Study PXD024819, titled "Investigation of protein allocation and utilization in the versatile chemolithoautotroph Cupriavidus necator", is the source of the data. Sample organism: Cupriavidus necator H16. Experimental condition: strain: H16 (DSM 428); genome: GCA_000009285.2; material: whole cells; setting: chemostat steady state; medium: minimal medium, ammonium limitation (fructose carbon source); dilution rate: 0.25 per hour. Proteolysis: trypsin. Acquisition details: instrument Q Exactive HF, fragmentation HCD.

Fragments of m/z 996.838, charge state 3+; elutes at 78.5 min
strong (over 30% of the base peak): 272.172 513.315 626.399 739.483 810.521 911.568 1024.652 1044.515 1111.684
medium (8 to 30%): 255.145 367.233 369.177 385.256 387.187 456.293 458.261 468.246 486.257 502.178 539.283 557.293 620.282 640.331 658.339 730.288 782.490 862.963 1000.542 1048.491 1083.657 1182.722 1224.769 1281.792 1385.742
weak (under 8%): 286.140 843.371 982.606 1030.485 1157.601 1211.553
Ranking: {"GLDTVATGDFAYYDQM(+15.99)LSLTALLGALPR": "99%"}
Modifications: oxidation on M16
Monoisotopic mass: 2987.4950 Da
Bonds covered: 18 of 27
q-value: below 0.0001
Observed mass: 2987.492 Da
Order not fixed by the main ion series: G1-D3, G8-A11, Y13-M16, P27-R28
Annotated peaks: 255.15: y(2)-NH3, 272.17: y(2), 286.14: b(3), 369.18: b(4)-H2O, 385.26: y(3), 387.19: b(4), 456.29: y(4), 458.26: a(5), 468.25: b(5)-H2O, 486.26: b(5), 513.32: y(5), 539.28: b(6)-H2O, 557.29: b(6), 626.40: y(6), 640.33: b(7)-H2O, 658.34: b(7), 739.48: y(7), 810.52: y(8), 911.57: y(9), 1024.65: y(10), 1030.49: b(11)-H2O, 1048.49: b(11), 1111.68: y(11), 1211.55: b(12), 1224.77: y(12)